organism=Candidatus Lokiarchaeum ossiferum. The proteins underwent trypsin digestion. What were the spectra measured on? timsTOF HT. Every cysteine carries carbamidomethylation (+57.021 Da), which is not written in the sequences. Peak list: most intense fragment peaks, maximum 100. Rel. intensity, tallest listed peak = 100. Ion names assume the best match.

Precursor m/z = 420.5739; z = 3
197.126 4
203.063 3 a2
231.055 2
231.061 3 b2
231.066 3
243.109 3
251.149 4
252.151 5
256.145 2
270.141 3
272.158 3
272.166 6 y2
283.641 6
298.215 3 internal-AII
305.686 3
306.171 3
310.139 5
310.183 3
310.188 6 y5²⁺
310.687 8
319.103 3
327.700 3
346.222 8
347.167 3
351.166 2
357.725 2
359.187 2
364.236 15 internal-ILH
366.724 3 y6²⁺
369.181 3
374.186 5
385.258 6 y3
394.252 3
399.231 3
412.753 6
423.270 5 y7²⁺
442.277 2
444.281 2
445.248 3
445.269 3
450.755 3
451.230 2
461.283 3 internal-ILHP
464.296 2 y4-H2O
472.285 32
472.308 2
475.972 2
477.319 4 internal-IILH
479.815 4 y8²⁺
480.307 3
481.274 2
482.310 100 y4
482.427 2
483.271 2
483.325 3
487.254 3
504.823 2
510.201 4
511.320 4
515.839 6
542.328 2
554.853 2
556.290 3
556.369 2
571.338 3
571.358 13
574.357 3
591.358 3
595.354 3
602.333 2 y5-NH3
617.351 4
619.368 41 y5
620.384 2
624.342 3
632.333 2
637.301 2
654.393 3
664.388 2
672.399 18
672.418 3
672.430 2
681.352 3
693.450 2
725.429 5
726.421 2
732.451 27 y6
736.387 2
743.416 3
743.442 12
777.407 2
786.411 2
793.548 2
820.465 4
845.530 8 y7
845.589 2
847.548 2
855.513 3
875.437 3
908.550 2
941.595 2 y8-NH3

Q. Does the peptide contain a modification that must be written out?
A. Modifications to report: none.

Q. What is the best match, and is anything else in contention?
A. DDAIILHPLPR (0.99)

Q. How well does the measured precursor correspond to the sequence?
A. Calculated m/z 420.5751 implies an error of -2.8 ppm.

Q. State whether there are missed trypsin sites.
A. None were missed.